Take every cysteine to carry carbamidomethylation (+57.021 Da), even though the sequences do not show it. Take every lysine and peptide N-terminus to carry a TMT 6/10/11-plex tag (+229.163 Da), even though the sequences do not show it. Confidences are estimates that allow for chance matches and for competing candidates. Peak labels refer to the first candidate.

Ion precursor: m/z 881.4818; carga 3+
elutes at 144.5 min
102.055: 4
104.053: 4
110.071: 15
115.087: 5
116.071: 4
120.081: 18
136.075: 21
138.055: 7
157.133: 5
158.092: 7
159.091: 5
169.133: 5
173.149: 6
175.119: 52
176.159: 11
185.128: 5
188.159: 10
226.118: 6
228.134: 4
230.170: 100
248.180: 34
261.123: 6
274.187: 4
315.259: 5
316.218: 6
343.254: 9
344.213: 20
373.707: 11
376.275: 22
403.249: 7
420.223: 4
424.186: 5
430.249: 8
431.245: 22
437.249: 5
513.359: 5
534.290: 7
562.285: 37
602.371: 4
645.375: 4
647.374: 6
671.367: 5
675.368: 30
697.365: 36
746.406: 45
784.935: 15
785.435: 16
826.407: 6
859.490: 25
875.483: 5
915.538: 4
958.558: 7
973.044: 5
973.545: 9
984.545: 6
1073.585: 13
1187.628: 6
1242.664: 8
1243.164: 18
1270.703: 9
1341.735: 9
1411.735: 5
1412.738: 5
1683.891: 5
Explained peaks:
175.119  y1 +R
274.187  y2 +V
437.249  y3 +Y
697.365  y5 +PY
826.407  y6 +E
1270.703  y8 +SK
1341.735  y9 +A
671.367  y9++
784.935  y11++ +NL
1683.891  y12 +D
344.213  b1 +N
431.245  b2 +S
562.285  b3 +M
675.368  b4 +I
746.406  b5 +A
859.490  b6 +L
958.558  b7 +V
1073.585  b8 +D
1187.628  b9 +N
973.044  b14++
158.092  y1-NH3
420.223  y3-NH3
316.218  a1
403.249  a2
534.290  a3
647.374  a4
875.483  parent-NH3+++
157.133  internal IA-CO
185.128  internal IA
228.134  internal NL
261.123  internal PY
424.186  internal PYY
645.375  internal ASKE
102.055  E immonium
104.053  M immonium
136.075  Y immonium
230.170  intact tag
785.435  y11++ isotope
973.545  b14++ isotope
Hits:
#1 NSMIALVDNLASKEPYYVR isolated at M+1 - good
Molecular formula: C113[13C]8H195N27[15N]2O34S
Calculated mass: 2640.4351 Da
Explained intensity: 71%
Bonds covered: 16 of 18
Source protein: Unconventional myosin-Id (Myo1d, Q5SYD0)
Position in protein: 570-588
Protein's organism: Mus musculus
Neutral mass: 2641.424 Da (M+1 peak)

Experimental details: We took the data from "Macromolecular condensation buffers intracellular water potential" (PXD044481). Sampled organism(s): Mus musculus. The sample: material: primary lung fibroblasts; tmt channels: control, hypoosmotic, hyperosmotic, low temperature, high temperature (duplicates) mixed in one run. The digesting enzyme was trypsin. Peptides were fragmented with HCD and the spectra were recorded on Q Exactive.